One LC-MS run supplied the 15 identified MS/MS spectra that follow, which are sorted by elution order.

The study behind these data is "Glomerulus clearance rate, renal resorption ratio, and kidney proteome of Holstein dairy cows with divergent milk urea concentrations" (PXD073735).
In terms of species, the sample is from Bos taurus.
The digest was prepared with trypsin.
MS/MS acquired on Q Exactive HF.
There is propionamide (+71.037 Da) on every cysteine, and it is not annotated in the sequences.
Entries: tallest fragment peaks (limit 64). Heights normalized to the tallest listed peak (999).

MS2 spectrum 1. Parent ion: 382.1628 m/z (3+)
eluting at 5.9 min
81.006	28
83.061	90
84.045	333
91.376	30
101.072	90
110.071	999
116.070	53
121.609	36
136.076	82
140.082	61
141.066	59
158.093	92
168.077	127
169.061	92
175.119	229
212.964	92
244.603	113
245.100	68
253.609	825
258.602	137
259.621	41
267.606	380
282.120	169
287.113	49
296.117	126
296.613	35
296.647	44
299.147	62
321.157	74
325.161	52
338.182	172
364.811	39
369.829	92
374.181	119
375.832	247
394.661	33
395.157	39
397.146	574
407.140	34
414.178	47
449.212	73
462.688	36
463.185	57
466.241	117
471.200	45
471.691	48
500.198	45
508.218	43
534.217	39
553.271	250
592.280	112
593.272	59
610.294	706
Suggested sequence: (pyro)-QGNDHGSQYR (confident)
Formula: C46H65N17O18
Theoretical neutral mass: 1143.4693 Da
Explained peaks:
110.071 H immonium
610.294 y5
397.146 int(DHGS)
84.045 a1
553.271 y4
175.119 y1
338.182 y2
282.120 int(HGS)
374.181 y6²⁺
466.241 y3
592.280 y5-H2O
158.093 y1-NH3
169.061 b2
101.072 Q immonium
136.076 Y immonium
321.157 y2-NH3
449.212 y3-NH3
141.066 a2
593.272 y5-NH3
296.647 y5-H2O²⁺
508.218 y9-H2O²⁺
296.613 b6²⁺

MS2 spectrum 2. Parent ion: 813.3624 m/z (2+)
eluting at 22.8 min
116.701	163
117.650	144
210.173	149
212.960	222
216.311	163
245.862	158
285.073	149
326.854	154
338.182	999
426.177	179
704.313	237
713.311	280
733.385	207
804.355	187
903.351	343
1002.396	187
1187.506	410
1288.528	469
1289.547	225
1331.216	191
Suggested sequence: VTHTGQVYDDGDYR (probable)
Formula: C69H100N20O26
Theoretical neutral mass: 1624.7118 Da
Explained peaks:
338.182 b3
1288.528 b12
1187.506 y10
903.351 y7
713.311 y12²⁺
704.313 y12-H2O²⁺
804.355 p-H2O²⁺

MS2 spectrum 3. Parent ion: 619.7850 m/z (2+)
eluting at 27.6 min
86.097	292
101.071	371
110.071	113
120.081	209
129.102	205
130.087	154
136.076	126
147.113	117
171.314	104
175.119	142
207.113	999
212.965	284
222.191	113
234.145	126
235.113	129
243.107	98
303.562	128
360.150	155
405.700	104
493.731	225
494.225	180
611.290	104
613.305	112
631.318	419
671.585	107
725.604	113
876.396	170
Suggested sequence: SFQNMPHYSK (probable)
Formula: C55H79N15O16S
Theoretical neutral mass: 1237.5550 Da
Explained peaks:
207.113 a2
631.318 y5
101.071 Q immonium
493.731 y8-H2O²⁺
120.081 F immonium
129.102 y1-H2O
494.225 y8-NH3²⁺
876.396 y7
130.087 y1-NH3
136.076 Y immonium
234.145 y2
147.113 y1
110.071 H immonium
613.305 y5-H2O
243.107 int(QN)

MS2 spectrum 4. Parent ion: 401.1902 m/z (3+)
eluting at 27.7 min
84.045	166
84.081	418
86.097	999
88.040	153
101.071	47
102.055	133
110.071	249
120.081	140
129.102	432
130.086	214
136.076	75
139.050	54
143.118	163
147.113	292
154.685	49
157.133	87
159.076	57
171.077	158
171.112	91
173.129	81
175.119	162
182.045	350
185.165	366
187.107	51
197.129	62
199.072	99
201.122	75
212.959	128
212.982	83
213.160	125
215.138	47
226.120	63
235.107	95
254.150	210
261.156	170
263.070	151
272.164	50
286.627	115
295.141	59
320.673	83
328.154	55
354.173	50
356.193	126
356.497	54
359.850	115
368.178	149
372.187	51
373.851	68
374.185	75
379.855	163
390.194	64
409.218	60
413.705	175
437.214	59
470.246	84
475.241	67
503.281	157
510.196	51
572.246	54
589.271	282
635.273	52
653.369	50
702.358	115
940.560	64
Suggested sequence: DM(ox)LDAHLENK (confident)
Formula: C49H80N14O19S
Theoretical neutral mass: 1200.5445 Da
Explained peaks:
86.097 L/I immonium
129.102 y1-H2O
84.081 K-NH3 immonium
147.113 y1
110.071 H immonium
130.086 y1-NH3
413.705 y7²⁺
261.156 y2
84.045 E-H2O immonium
379.855 p-CH4SO³⁺
503.281 y4
88.040 a1
263.070 b2
102.055 E immonium
356.193 y6²⁺
199.072 b2-CH4SO
470.246 y8²⁺
320.673 y5²⁺
390.194 y3
437.214 int(LDAH)
635.273 b6-CH4SO
372.187 y3-H2O

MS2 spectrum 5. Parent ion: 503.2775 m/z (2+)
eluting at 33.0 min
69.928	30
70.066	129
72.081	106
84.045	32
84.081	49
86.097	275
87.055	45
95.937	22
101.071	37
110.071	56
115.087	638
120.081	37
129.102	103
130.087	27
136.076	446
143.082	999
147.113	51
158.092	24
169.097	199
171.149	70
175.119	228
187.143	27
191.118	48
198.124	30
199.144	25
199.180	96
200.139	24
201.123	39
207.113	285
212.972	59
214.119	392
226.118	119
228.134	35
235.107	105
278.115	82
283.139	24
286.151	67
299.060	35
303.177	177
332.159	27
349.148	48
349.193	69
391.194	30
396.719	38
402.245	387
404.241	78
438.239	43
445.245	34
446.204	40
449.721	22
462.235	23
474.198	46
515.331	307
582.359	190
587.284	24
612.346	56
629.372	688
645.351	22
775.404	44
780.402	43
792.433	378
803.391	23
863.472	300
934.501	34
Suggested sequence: AAAYNLVQR (confident)
Formula: C44H72N14O13
Theoretical neutral mass: 1004.5403 Da
Explained peaks:
143.082 b2
629.372 y5
115.087 a2
136.076 Y immonium
214.119 b3
402.245 y3
792.433 y6
515.331 y4
863.472 y7
207.113 int(AY-CO)
86.097 L/I immonium
175.119 y1
303.177 y2
72.081 V immonium
235.107 int(AY)
278.115 int(YN)
286.151 y2-NH3
612.346 y5-NH3
349.148 int(AYN)
474.198 b5-NH3
87.055 N immonium
775.404 y6-NH3
396.719 y6²⁺
101.071 Q immonium
228.134 int(NL)
934.501 y8
84.045 Q-NH3 immonium
391.194 int(YNL)
200.139 int(NL-CO)
587.284 b6-NH3
158.092 y1-NH3
462.235 int(AYNL)

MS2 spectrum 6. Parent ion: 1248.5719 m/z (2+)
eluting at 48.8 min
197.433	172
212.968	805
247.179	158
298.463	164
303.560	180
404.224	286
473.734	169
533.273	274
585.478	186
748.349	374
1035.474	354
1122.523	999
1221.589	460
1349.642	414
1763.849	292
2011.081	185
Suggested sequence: LAEAM(ox)DSGQDLQVSCLNTEQTR (probable)
Formula: C99H166N30O41S2
Theoretical neutral mass: 2495.1268 Da
Explained peaks:
1122.523 y9
1221.589 y10
1349.642 y11
748.349 y6
1035.474 y8
404.224 y3
533.273 y4

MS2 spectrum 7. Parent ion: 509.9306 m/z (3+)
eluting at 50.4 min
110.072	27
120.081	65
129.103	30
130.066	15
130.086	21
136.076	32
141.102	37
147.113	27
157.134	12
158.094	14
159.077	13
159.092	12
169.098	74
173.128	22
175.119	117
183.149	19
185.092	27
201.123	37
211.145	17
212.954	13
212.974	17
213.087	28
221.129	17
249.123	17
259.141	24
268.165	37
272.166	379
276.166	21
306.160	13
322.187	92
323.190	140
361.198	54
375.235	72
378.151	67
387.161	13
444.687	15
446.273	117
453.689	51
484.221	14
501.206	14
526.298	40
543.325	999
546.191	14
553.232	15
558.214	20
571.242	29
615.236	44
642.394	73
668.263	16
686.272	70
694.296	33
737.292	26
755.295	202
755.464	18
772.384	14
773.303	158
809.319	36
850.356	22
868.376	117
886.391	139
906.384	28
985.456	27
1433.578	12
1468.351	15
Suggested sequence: DPGSGSGGASLVPAVTR (confident)
Formula: C63H106N20O24
Theoretical neutral mass: 1526.7689 Da
Explained peaks:
543.325 y5
272.166 y5²⁺
755.295 b10-H2O
773.303 b10
886.391 b11
868.376 b11-H2O
175.119 y1
446.273 y4
169.098 int(PA)
642.394 y6
375.235 y3
686.272 b9
615.236 b8
526.298 y5-NH3
268.165 int(VPA)
141.102 int(PA-CO)
201.123 int(SL)
213.087 b2
185.092 a2
985.456 b12
259.141 y2-NH3
173.128 int(SL-CO)
276.166 y2
558.214 b7
668.263 b9-H2O
158.094 y1-NH3
159.077 int(AS)

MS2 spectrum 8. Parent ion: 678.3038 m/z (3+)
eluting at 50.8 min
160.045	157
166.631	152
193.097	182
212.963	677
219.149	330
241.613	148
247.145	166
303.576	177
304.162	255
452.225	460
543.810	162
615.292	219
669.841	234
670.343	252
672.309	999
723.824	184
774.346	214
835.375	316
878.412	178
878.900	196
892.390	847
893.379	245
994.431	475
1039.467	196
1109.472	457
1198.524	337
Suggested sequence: YDNRPGAYGFGYGYGYGR (probable)
Formula: C94H121N25O27
Theoretical neutral mass: 2031.8864 Da
Explained peaks:
672.309 y6
892.390 y8
994.431 b9
452.225 y4
1198.524 b11
835.375 y7
615.292 y5
774.346 b7
1039.467 y9

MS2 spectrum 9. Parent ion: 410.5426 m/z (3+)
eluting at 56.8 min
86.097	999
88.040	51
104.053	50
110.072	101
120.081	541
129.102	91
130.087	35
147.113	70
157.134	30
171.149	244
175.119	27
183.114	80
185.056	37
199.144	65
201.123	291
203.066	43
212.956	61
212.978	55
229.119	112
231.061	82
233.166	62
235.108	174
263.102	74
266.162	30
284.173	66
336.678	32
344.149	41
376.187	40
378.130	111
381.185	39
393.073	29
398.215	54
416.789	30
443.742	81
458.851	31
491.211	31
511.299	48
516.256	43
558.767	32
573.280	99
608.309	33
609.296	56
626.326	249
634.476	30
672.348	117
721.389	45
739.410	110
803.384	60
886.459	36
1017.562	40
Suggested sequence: LDDFLDLNHK (confident)
Formula: C55H84N14O18
Theoretical neutral mass: 1228.6088 Da
Explained peaks:
86.097 L/I immonium
120.081 F immonium
201.123 a2
626.326 y5
235.108 int(DF-CO)
229.119 b2
378.130 int(DDF)
739.410 y6
110.072 H immonium
129.102 y1-H2O
231.061 int(DD)
443.742 y7²⁺
263.102 int(DF)
147.113 y1
284.173 y2
609.296 y5-NH3
398.215 y3
88.040 D immonium
511.299 y4
203.066 int(DD-CO)
344.149 b3
376.187 int(DFL)
381.185 y3-NH3
130.087 y1-NH3
608.309 y5-H2O
558.767 y9²⁺
491.211 b4
266.162 y2-H2O

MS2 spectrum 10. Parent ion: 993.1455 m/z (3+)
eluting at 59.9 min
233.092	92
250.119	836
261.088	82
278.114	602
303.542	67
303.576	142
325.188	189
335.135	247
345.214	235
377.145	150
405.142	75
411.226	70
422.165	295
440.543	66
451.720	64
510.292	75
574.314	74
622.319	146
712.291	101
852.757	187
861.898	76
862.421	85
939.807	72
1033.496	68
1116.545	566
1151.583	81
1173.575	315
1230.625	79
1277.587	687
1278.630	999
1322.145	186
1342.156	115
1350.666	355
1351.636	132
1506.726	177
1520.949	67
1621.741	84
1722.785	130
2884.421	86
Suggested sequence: NYGSPINPAELVTDTKPTSSSDETQPTK (probable)
Formula: C126H201N33O50
Theoretical neutral mass: 2976.4200 Da
Explained peaks:
1278.630 y24²⁺
250.119 a2
1277.587 y12
278.114 b2
1116.545 y21²⁺
1350.666 y26²⁺
1173.575 y22²⁺
422.165 b4
335.135 b3
345.214 y3
325.188 int(PIN)
1322.145 y25²⁺
1506.726 y14
622.319 int(PINPAE)
1722.785 y16
1342.156 y26-NH3²⁺
1621.741 y15
261.088 b2-NH3
861.898 y16²⁺
405.142 b4-NH3
510.292 int(PAELV)
574.314 y5
411.226 int(PAEL)

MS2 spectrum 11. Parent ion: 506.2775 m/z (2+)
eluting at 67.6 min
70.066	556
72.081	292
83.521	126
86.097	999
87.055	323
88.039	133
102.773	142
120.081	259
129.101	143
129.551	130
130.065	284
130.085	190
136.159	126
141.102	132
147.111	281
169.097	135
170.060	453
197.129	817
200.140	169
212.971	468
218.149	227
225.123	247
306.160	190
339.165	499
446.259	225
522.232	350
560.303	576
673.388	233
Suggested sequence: (pyro)-QINLNDLAK (confident)
Formula: C44H74N12O15
Theoretical neutral mass: 1010.5397 Da
Explained peaks:
86.097 L/I immonium
197.129 a2
560.303 y5
339.165 b3
87.055 N immonium
147.111 y1
225.123 b2
673.388 y6
218.149 y2
446.259 y4
130.085 y1-NH3
200.140 y2-H2O
129.101 y1-H2O
88.039 D immonium

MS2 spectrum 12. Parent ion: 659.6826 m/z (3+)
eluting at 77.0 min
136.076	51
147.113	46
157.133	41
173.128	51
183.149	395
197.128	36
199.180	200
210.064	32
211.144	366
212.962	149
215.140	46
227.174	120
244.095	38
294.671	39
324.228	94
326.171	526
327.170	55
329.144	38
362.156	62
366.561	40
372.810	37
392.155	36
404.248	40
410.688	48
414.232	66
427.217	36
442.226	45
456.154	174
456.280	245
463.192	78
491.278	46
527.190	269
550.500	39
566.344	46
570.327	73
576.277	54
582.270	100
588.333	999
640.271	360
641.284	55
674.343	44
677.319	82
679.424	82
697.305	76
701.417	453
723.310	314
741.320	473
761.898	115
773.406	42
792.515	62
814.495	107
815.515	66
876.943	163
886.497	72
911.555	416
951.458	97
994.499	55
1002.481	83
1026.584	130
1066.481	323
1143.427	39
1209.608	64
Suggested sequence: (ac)-M(ox)EHAITPLDPLLPSGSLK (confident)
Formula: C88H145N21O28S
Theoretical neutral mass: 1976.0289 Da
Explained peaks:
588.333 y6
326.171 int(PLD)
741.320 b6
701.417 y7
911.555 y9
183.149 int(PL-CO)
211.144 int(PL)
640.271 b5
1066.481 b9
723.310 b6-H2O
527.190 b4
456.280 y9²⁺
199.180 int(LL-CO)
456.154 b3
1026.584 y10
227.174 int(LL)
814.495 y8
582.270 b10²⁺
951.458 b8
324.228 int(PLL)
1002.481 b9-CH4SO
677.319 b6-CH4SO
463.192 b4-CH4SO
570.327 y11²⁺
362.156 b6-H2O²⁺
576.277 b5-CH4SO
410.688 b7-H2O²⁺
491.278 y5
215.140 int(IT)
147.113 y1
442.226 int(PSGSL)
404.248 y4
294.671 y6²⁺
329.144 int(PSGS)
197.128 int(IT-H2O)
427.217 int(TPLD)
392.155 b3-CH4SO

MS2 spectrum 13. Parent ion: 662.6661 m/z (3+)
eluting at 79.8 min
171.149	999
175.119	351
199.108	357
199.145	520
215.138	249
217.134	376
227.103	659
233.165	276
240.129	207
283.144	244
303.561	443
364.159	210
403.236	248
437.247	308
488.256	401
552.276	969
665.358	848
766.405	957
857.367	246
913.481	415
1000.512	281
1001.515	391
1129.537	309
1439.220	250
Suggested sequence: VVPEPFSTESFTLDVYR (confident)
Formula: C92H136N20O29
Theoretical neutral mass: 1984.9782 Da
Explained peaks:
171.149 a2
552.276 y4
766.405 y6
665.358 y5
227.103 int(PE)
199.145 b2
913.481 y7
199.108 int(PE-CO)
175.119 y1
1129.537 y9
437.247 y3
1000.512 y8
215.138 int(TL)

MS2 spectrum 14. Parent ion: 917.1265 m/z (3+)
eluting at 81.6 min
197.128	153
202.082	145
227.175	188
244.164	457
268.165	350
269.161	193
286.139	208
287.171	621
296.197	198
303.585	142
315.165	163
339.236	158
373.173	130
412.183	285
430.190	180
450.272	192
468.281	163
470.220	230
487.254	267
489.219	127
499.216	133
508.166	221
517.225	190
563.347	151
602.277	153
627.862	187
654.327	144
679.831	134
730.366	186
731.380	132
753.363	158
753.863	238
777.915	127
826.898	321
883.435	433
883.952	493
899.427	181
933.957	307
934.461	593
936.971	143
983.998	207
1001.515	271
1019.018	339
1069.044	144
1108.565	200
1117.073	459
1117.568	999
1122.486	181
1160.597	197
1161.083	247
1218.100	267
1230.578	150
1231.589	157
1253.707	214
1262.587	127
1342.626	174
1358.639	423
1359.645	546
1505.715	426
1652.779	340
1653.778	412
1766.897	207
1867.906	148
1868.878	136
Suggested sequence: GSGLDSPVAVTIFFGANDSALKDENPK (confident)
Formula: C121H189N31O42
Theoretical neutral mass: 2748.3606 Da
Explained peaks:
1117.568 y21²⁺+i
287.171 a4
934.461 y17²⁺+i
1359.645 y13+i
1117.073 y21²⁺
244.164 y2
883.435 b10
1505.715 y14
1358.639 y13
1653.778 y15+i
268.165 int(PVA)
1652.779 y15
1019.018 y19²⁺
826.898 y15²⁺
933.957 y17²⁺
412.183 b5-H2O
1001.515 y9
1218.100 y23²⁺
487.254 y4
753.863 y14²⁺+i
470.220 y4-NH3
286.139 int(GLD)
1108.565 y21-NH3²⁺
1160.597 y22²⁺
517.225 b6
730.366 y6
430.190 b5
315.165 b4
468.281 int(PVAVT)
753.363 y14²⁺
1231.589 y11+i
602.277 y5
197.128 int(PV)
1230.578 y11
202.082 b3
679.831 y13²⁺
499.216 b6-H2O
373.173 int(KDE)

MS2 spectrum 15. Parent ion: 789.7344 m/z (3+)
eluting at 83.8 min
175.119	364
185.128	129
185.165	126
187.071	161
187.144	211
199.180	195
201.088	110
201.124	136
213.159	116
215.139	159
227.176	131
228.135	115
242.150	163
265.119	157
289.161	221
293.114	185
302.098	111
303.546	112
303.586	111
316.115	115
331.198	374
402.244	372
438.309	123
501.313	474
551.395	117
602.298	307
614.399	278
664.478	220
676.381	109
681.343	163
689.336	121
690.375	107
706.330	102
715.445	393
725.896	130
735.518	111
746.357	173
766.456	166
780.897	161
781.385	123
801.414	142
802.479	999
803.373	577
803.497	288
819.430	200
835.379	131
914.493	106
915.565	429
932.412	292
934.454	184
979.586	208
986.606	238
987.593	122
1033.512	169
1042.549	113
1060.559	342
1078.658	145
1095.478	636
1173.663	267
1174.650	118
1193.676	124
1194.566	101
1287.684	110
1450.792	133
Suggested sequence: LTYVDQVLQLVYEGGSPCPSK (confident)
Formula: C106H167N25O34S
Theoretical neutral mass: 2366.1828 Da
Explained peaks:
1095.478 y10
803.373 y8
331.198 y3
1060.559 b9
602.298 y5
932.412 y9
1173.663 b10
187.144 a2
819.430 b7
746.357 y7
215.139 b2
801.414 b7-H2O
689.336 y6
1042.549 b9-H2O
914.493 b8-H2O
1194.566 y11
Another precursor seems to contribute: KPLVIIAEDVDGEALSTLVLNR (3+, m/z 789.12): y1 175.119, y2 289.161, y3 402.244, b4 438.309, y4 501.313, b5 551.395, y5 614.399, b6 664.478, y6 715.445, b7 735.518, y7 802.479, y8 915.565, b9 979.586, y9 986.606, b10 1078.658, b11 1193.676